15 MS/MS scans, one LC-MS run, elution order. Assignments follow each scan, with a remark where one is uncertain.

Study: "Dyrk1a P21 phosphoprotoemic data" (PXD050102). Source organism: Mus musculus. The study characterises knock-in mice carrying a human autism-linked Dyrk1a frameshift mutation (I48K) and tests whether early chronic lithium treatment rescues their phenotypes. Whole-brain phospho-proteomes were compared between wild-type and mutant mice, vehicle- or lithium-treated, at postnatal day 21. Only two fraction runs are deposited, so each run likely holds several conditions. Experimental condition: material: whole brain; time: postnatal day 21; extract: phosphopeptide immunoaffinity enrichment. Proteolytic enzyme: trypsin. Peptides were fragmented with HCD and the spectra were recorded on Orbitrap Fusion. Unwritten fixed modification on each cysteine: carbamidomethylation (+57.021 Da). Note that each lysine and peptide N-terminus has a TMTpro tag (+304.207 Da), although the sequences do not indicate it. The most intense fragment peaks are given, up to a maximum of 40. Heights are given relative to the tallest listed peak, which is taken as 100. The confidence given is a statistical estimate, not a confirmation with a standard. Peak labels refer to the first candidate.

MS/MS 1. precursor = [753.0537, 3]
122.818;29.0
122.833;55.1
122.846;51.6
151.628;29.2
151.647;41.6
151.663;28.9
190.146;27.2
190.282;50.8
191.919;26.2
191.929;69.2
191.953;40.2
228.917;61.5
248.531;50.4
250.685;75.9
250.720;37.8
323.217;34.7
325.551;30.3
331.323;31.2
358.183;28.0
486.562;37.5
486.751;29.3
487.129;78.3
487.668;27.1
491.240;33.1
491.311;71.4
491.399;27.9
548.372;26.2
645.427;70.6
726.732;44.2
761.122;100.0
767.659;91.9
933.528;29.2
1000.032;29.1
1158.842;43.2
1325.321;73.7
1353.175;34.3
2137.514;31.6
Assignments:
y3^2 323.217
y2 548.372
y3 645.427
y7 933.528
Hits:
- SRSPGT[Phospho]PAGEGSGSPPK, 0.25
- SRS[Phospho]PGTPAGEGSGSPPK, 0.20
- SRSPGTPAGEGSGS[Phospho]PPK, 0.10
- another sequence or form, 0.45
Same sequence; the site is what is uncertain.

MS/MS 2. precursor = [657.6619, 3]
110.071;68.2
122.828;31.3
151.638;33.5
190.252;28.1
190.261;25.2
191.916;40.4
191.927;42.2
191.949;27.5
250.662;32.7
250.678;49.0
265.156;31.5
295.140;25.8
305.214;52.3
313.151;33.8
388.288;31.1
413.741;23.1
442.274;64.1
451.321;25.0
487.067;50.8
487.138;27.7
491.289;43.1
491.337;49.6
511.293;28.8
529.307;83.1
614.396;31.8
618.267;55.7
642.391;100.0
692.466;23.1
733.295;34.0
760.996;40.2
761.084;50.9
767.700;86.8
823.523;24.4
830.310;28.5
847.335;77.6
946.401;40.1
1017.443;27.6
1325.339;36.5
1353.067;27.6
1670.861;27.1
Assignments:
Imm-H 110.071
b2^2 265.156
PSQ-H2O internal 295.140
whole tag 305.214
PSQ internal 313.151
b5^2 413.741
b1 442.274
b2-H2O 511.293
b2 529.307
a3 614.396
y4 618.267
b3 642.391
y5 733.295
y6-NH3 830.310
y6 847.335
y7 946.401
y8 1017.443
Hits:
- HSLPSQAVNDSY[Phospho]LR, 0.99

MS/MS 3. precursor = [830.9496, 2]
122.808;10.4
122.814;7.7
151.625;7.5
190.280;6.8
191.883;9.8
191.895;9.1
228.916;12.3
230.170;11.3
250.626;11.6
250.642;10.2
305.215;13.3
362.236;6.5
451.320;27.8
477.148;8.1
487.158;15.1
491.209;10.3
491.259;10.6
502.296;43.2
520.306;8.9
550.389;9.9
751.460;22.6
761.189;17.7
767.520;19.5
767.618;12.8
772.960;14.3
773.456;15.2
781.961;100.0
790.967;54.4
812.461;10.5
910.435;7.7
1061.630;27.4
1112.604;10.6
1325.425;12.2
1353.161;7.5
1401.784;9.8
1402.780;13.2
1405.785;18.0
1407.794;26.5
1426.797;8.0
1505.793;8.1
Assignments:
whole tag 305.215
b1 362.236
y1 451.320
b3-H3PO4 502.296
y2 550.389
y4 751.460
parent-H3PO4^2 781.961
b6-H3PO4 812.461
b6 910.435
y7 1061.630
b9-H3PO4 1112.604
Hits:
- GAS[Phospho]PNVSNVK, 0.99

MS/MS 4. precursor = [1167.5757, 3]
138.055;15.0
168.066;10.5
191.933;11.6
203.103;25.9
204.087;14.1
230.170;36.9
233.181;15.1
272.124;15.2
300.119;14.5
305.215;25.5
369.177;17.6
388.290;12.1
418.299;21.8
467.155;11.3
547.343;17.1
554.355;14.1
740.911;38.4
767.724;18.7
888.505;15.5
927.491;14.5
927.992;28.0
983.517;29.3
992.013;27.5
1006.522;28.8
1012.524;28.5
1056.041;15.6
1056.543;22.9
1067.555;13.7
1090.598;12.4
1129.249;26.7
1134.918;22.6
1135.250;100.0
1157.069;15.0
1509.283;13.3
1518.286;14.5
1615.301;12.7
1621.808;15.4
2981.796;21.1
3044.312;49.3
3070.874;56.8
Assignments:
y2 203.103
y3-H3PO4 272.124
whole tag 305.215
y4-H3PO4 369.177
b1 418.299
y4 467.155
b2 547.343
b4^2 554.355
b7^2 740.911
y6-H3PO4 888.505
b11^2 927.491
b11^2 iso1 927.992
b12^2 992.013
b13^2 1056.041
b13^2 iso1 1056.543
y8-H3PO4 1090.598
parent-H3PO4^3 1134.918
b15^2 1157.069
b19-NH3^2 1509.283
Hits:
- LEQKEEDTSGQEQSDTTKSPS[Phospho]PS, 0.98

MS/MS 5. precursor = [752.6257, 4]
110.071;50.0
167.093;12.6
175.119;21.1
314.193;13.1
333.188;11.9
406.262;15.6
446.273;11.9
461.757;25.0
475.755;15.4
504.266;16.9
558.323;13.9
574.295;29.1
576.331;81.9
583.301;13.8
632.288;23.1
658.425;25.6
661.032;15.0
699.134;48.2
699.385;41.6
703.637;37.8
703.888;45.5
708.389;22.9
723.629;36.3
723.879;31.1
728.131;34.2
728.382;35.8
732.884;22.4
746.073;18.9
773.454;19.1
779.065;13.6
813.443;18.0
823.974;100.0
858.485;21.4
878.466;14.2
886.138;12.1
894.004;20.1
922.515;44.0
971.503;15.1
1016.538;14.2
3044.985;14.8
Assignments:
Imm-H 110.071
y1 175.119
y3 333.188
b1 406.262
y4 446.273
b3-H3PO4 576.331
b10-H3PO4^2 632.288
y6 658.425
parent-H3PO4^4 728.131
parent-H3PO4^4 iso1 728.382
y7 773.454
y12^2 823.974
y13-H3PO4^2 858.485
y14-H3PO4^2 894.004
y15-H3PO4^2 922.515
y15^2 971.503
y9 1016.538
Hits:
- TST[Phospho]PTGHGAS[Phospho]PTKQDDLVISAR, 0.70
- TS[Phospho]TPTGHGAS[Phospho]PTKQDDLVISAR, 0.30
Same sequence; the site is what is uncertain.

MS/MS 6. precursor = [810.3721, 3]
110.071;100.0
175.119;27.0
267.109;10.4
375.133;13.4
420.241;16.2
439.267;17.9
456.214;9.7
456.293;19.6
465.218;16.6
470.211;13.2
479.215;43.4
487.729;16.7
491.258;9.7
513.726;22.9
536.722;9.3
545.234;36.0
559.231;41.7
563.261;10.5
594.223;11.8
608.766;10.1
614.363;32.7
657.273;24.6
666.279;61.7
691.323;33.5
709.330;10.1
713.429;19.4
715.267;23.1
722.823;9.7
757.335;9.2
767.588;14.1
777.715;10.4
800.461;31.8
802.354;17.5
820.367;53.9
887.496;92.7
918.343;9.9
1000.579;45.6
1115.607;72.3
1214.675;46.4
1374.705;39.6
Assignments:
Imm-H 110.071
y1 175.119
EH internal 267.109
CVD internal 375.133
b1 420.241
y4-NH3 439.267
y4 456.293
b6-H3PO4^2 479.215
b7-H3PO4^2 559.231
b8-H3PO4^2 608.766
y6 614.363
b9-H3PO4^2 666.279
b4-H3PO4 691.323
y7 713.429
b9^2 715.267
b10-H3PO4^2 722.823
parent-H3PO4^3 777.715
y8 800.461
b5-H3PO4 820.367
y9 887.496
b5 918.343
y10 1000.579
y11 1115.607
y12 1214.675
y13 1374.705
Hits:
- DS[Phospho]SDEHCVDISSVGTPLAR, 0.50
- DSS[Phospho]DEHCVDISSVGTPLAR, 0.50
Same sequence; the site is what is uncertain.

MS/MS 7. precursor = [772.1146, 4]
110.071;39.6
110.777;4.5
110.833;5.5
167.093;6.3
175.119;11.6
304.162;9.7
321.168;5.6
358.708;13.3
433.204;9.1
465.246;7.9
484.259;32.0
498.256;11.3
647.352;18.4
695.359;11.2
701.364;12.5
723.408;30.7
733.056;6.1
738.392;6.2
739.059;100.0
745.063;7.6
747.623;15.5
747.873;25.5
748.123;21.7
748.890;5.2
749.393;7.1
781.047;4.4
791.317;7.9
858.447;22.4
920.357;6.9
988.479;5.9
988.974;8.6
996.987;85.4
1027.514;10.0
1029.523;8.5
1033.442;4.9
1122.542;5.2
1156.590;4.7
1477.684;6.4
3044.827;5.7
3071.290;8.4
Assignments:
Imm-H 110.071
y1 175.119
y2 304.162
y3 433.204
b1 465.246
b7-H3PO4^2 498.256
b3-H3PO4 647.352
parent-H3PO4^4 747.623
parent-H3PO4^4 iso1 747.873
parent-H3PO4^4 iso2 748.123
y20^3 781.047
y6 791.317
b6-H3PO4 858.447
y7 920.357
y16-NH3^2 988.479
y16-NH3^2 iso1 988.974
y16^2 996.987
y8 1033.442
y19^2 1122.542
y12 1477.684
Hits:
- CLS[Phospho]PGGHPVYRPAYLLENEDEER, 0.99

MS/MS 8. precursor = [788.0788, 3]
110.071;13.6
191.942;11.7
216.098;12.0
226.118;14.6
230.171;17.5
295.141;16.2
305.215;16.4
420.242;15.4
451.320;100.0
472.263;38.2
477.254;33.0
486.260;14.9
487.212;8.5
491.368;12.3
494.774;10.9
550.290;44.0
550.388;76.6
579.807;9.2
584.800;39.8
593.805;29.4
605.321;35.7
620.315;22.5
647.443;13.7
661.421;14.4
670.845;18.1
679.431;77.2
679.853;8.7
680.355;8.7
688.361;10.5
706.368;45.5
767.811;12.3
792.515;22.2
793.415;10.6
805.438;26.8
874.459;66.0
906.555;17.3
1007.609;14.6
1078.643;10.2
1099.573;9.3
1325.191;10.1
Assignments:
QS internal 216.098
PQ internal 226.118
whole tag 305.215
b1 420.242
y1 451.320
y2 550.388
b3 605.321
y3-H2O 661.421
y3 679.431
b4-H2O 688.361
b4 706.368
y4 792.515
b5 805.438
b6-H3PO4 874.459
y5 906.555
y6 1007.609
y7 1078.643
b8-H3PO4 1099.573
Hits:
- DGQTVS[Phospho]PQSATNLEVK, 0.99

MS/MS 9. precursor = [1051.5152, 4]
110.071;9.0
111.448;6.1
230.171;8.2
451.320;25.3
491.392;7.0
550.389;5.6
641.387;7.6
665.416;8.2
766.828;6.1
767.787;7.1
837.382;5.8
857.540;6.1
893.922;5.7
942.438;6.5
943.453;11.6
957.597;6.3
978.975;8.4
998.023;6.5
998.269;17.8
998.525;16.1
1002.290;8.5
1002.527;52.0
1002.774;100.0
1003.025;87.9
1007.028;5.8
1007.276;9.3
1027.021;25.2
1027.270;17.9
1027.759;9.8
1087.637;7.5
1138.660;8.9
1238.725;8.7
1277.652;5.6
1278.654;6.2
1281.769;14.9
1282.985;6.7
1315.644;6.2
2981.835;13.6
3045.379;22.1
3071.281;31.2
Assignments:
Imm-H 110.071
y1 451.320
y6^2 641.387
y7^2 857.540
b5 942.438
y9^2 957.597
parent-H3PO4^4 1027.021
parent-H3PO4^4 iso1 1027.270
y11^2 1087.637
y6 1281.769
Hits:
- EESYES[Phospho]SGEHES[Phospho]LTMESLKPDEGKK, 0.20
- EESYES[Phospho]S[Phospho]GEHESLTMESLKPDEGKK, 0.20
- EESYESS[Phospho]GEHES[Phospho]LTMESLKPDEGKK, 0.15
- EESYES[Phospho]SGEHESLT[Phospho]MESLKPDEGKK, 0.10
- another sequence or form, 0.35
Same sequence; the site is what is uncertain.

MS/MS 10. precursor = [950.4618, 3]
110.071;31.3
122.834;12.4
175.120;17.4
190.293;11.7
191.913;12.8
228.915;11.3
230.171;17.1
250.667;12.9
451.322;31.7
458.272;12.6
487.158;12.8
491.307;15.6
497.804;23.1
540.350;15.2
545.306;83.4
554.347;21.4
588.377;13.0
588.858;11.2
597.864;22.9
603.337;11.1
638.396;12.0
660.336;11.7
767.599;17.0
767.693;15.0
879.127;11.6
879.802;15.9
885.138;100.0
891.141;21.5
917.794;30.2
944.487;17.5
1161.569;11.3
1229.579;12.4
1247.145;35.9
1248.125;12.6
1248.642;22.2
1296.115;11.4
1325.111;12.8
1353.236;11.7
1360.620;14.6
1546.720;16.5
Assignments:
y1 175.120
y4 458.272
b4-H3PO4^2 497.804
y5 545.306
b5-H3PO4^2 554.347
b6-H3PO4^2 597.864
b5^2 603.337
y6 660.336
parent-H3PO4^3 917.794
y9 944.487
y12-H3PO4 1229.579
y13-H3PO4 1360.620
y15-H3PO4 1546.720
Hits:
- KGS[Phospho]MISVMSS[Phospho]EGNIDSPVSR, 0.55
- KGS[Phospho]MISVMS[Phospho]SEGNIDSPVSR, 0.40
Same sequence; the site is what is uncertain.

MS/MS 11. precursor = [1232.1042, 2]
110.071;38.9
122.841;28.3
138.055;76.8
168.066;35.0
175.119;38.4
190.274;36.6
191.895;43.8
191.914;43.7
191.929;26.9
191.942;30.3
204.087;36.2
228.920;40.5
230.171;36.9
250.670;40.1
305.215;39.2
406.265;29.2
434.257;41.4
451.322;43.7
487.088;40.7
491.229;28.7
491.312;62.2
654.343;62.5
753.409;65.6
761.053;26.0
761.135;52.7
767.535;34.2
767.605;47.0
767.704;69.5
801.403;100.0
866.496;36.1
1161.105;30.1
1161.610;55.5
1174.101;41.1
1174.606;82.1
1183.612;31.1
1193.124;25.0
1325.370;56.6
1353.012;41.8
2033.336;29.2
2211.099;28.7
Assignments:
y1 175.119
whole tag 305.215
a1 406.265
b1 434.257
b3 654.343
b4 753.409
y7 801.403
b5 866.496
Hits:
- EGYVLQTEVATS[Phospho]PSGAWQR, 0.60
- EGYVLQT[Phospho]EVATSPSGAWQR, 0.25
- EGYVLQTEVAT[Phospho]SPSGAWQR, 0.05
Same sequence; the site is what is uncertain.

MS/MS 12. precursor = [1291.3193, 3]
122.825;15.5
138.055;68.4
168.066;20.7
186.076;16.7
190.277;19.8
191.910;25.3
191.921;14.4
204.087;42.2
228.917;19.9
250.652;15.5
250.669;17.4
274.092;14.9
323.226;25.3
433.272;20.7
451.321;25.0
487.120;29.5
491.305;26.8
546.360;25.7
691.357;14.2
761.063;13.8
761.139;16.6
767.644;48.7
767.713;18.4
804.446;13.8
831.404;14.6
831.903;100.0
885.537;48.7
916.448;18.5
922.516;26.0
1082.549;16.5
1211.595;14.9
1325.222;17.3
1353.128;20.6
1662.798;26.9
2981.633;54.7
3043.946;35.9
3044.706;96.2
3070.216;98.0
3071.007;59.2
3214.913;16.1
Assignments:
b1 433.272
y1 451.321
b2 546.360
y12^2 831.903
b5 885.537
y6 922.516
y7 1082.549
y8 1211.595
y12 1662.798
Hits:
- QLPLEPGNPTGQIS[Phospho]PQPAPPQEECPSSEAK, 0.80
- QLPLEPGNPT[Phospho]GQISPQPAPPQEECPSSEAK, 0.10
Same sequence; the site is what is uncertain.

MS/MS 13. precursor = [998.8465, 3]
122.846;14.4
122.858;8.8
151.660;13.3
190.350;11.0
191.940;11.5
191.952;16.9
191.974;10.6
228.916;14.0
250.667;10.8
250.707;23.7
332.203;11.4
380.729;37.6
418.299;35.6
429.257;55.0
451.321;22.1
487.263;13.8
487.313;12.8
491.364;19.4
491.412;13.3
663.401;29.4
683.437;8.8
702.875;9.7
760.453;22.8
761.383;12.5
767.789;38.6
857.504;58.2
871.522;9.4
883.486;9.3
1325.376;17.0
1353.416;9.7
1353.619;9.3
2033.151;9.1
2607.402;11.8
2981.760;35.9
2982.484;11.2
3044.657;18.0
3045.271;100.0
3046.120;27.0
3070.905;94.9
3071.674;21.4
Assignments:
y3^2 332.203
y4^2 380.729
b1 418.299
y5^2 429.257
y1 451.321
y3 663.401
b4 683.437
y4 760.453
y5 857.504
b6 871.522
Hits:
- LPPASTPTS[Phospho]PSSPGLS[Phospho]PVPPPDK, 0.35
- LPPASTPTS[Phospho]PSS[Phospho]PGLSPVPPPDK, 0.15
- LPPASTPTSPSS[Phospho]PGLS[Phospho]PVPPPDK, 0.05
- LPPASTPT[Phospho]SPSSPGLS[Phospho]PVPPPDK, 0.05
- another sequence or form, 0.40
Same sequence; the site is what is uncertain.

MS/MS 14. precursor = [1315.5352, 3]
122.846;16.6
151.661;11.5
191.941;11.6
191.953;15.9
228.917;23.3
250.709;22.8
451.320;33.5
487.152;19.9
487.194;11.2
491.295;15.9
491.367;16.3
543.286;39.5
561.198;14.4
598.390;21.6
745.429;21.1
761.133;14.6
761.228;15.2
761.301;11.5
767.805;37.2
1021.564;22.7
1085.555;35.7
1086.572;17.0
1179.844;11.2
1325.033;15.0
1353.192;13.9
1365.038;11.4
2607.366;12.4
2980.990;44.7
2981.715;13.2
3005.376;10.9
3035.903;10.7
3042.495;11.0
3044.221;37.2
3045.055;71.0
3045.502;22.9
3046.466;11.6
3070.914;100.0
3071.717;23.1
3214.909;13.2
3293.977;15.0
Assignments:
y1 451.320
b1 491.295
y6^2 543.286
y2 598.390
y3 745.429
y6-CH4SO 1021.564
y6 1085.555
Hits:
- WEGGDS[Phospho]NSDDYDLESDMSNGWDPNEM[Oxidation]FK, 0.30
- WEGGDSNS[Phospho]DDYDLESDMSNGWDPNEM[Oxidation]FK, 0.15
- WEGGDSNSDDY[Phospho]DLESDMSNGWDPNEM[Oxidation]FK, 0.10
- another sequence or form, 0.45
Same sequence; the site is what is uncertain.

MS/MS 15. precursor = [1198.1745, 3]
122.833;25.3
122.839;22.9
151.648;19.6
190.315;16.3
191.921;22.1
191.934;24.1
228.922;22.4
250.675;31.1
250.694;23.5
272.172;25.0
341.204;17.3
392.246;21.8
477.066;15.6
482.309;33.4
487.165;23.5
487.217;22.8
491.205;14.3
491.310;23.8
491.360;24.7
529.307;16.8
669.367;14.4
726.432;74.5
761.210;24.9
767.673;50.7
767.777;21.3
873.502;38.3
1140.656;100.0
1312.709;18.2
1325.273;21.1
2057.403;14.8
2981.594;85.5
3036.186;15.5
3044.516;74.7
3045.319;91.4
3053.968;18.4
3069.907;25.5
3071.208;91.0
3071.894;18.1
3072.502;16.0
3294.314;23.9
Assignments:
y2 272.172
b1 392.246
y4 482.309
PCGGD internal 487.165
b2 529.307
b4-H3PO4 669.367
y6 726.432
y7 873.502
y10 1140.656
y12 1312.709
Hits:
- SHAS[Phospho]SES[Phospho]EVDDEGPCGGDGDPGLFPFPLPR, 0.40
- SHAS[Phospho]S[Phospho]ESEVDDEGPCGGDGDPGLFPFPLPR, 0.25
- SHASS[Phospho]ES[Phospho]EVDDEGPCGGDGDPGLFPFPLPR, 0.20
Same sequence; the site is what is uncertain.